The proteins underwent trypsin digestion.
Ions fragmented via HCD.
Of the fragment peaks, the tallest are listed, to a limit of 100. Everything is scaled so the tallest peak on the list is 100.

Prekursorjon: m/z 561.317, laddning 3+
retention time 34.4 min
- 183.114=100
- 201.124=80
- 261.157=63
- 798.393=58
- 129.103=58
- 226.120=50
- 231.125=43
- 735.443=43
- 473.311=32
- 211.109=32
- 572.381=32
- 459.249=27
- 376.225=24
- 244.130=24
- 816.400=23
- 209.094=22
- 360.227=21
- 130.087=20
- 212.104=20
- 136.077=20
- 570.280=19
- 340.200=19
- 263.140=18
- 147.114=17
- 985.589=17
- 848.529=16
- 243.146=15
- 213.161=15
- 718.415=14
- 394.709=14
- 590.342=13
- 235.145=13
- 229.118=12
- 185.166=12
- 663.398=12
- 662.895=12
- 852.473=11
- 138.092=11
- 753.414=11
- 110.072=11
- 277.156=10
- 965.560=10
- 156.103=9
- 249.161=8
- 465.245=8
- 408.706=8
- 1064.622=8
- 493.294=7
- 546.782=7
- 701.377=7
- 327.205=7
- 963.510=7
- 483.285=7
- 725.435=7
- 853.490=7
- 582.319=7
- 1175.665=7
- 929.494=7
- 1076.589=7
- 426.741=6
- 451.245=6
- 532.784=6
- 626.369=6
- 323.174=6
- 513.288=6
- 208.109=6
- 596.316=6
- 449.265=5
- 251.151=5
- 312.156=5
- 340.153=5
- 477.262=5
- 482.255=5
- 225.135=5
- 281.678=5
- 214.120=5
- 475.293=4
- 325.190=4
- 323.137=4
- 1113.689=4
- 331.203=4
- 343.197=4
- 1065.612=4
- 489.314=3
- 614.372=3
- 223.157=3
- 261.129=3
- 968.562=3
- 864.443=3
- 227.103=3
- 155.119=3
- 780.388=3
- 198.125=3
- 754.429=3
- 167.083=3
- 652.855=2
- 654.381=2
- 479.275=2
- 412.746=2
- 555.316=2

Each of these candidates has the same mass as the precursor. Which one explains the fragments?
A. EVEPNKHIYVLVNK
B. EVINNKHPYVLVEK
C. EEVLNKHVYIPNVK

It is A, EVEPNKHIYVLVNK. Matching b and y ions: 13 for A, 3 for B and 3 for C.

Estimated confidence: 99%
Interpreted peaks:
110.072 → immonium H
129.103 → y1-H2O
130.087 → y1-NH3
136.077 → immonium Y
147.114 → y1
185.166 → internal VL-CO
201.124 → a2
209.094 → internal EP-H2O
211.109 → b2-H2O
212.104 → internal PN
213.161 → internal VL
214.120 → internal VN
223.157 → internal HI-CO
227.103 → internal EP
229.118 → b2
235.145 → internal YV-CO
243.146 → y2-H2O
244.130 → y2-NH3
249.161 → internal IY-CO
251.151 → internal HI
261.157 → y2
263.140 → internal YV
277.156 → internal IY
327.205 → internal LVN
340.153 → b3-H2O
340.200 → internal PNK
343.197 → y3-NH3
360.227 → y3
376.225 → internal IYV
408.706 → b7-H2O^2
465.245 → b8-H2O^2
473.311 → y4
475.293 → internal YVLV
477.262 → internal PNKH
493.294 → y8^2
513.288 → internal HIYV
546.782 → b9-H2O^2
555.316 → prec-H2O^3
572.381 → y5
590.342 → internal PNKHI
596.316 → b10-H2O^2
614.372 → y10^2
652.855 → b11-H2O^2
654.381 → y11-NH3^2
662.895 → y11^2
663.398 → y11^2 13C
718.415 → y6-NH3
735.443 → y6
753.414 → internal PNKHIY
816.400 → b7-H2O
848.529 → y7
929.494 → b8-H2O
968.562 → y8-NH3
985.589 → y8
1113.689 → y9